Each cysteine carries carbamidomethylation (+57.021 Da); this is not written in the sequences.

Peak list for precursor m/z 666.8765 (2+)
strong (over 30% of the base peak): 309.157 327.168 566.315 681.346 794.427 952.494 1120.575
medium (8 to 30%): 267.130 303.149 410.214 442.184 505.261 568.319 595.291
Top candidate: LVPAGTLDLFMR - 90%
Modified residues: none
Chemical formula: C61H101N15O16S
Error: +8.5 ppm
Bonds covered: 5 of 11
Stretches of unproven order: L1-V2, P3-A4, G5-T6, L9-R12
Labelled peaks: 566.315 y4, 952.494 y8, 327.168 internal PAGT, 794.427 y6, 1120.575 y10, 681.346 y5

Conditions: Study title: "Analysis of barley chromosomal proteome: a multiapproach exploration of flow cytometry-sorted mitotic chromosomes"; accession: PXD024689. This sample is of Hordeum vulgare origin. Enzyme: trypsin. Analysis was carried out on maXis.